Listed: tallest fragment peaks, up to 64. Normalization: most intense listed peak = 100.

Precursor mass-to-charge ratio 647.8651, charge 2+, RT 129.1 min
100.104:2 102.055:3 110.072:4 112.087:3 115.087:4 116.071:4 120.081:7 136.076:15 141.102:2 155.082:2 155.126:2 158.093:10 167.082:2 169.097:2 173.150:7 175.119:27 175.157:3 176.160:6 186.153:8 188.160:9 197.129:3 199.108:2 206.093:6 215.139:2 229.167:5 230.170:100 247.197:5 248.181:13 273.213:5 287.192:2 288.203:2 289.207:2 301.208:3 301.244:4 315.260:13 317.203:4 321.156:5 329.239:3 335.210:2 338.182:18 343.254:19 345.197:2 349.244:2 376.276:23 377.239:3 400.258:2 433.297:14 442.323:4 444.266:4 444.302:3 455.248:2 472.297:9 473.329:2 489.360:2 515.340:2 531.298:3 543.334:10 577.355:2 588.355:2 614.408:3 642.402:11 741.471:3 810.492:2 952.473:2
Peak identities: 175.119: y1 | 338.182: y2 | 952.473: y8 | 343.254: b1 | 472.297: b2 | 543.334: b3 | 642.402: b4 | 741.471: b5 | 158.093: y1-NH3 | 321.156: y2-NH3 | 810.492: b6-H2O | 315.260: a1 | 444.302: a2 | 515.340: a3 | 614.408: a4 | 102.055: E immonium | 112.087: R-NH3 immonium | 136.076: Y immonium | 230.170: tag ion
Best hit: (tmt)-LEAVVSEYR (0.99)
Mods: a TMT 6/10/11-plex tag on the N-terminus
Chemical formula: C55[13C]4H96N13[15N]O18
Theoretical neutral mass: 1293.7132 Da
Precursor error: +1.9 ppm
Share of listed intensity explained: 57%
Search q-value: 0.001
Order not fixed by the main ion series: S6-E7

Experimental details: The material is from Emiliania huxleyi. Protease for the digest: trypsin. Measured on Q Exactive HF (HCD).